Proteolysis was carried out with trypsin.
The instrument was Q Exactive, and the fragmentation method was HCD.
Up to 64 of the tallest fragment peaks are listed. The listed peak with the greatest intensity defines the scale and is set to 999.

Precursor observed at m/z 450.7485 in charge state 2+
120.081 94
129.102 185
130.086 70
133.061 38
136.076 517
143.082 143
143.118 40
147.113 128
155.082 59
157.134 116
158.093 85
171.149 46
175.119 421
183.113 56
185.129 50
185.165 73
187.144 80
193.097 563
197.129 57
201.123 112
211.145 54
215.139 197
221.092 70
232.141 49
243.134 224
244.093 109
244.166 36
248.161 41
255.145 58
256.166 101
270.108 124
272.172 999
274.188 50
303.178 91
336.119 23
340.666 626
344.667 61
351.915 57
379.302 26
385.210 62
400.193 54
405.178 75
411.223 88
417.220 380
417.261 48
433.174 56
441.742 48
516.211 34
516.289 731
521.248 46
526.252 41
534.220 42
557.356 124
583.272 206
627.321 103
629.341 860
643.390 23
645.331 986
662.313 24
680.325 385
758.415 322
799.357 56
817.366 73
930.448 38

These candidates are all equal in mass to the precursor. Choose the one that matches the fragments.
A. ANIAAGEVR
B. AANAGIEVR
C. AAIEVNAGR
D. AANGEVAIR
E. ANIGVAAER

C; AAIEVNAGR.

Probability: 99%
Peaks accounted for:
645.331: y6+
516.289: y5+
175.119: y1+
417.220: y4+
758.415: y7+
143.082: b2+
627.321: y6-H2O+
256.166: b3+
303.178: y3+
158.093: y1-NH3+
385.210: b4+
400.193: y4-NH3+
232.141: y2+
441.742: precursor-H2O++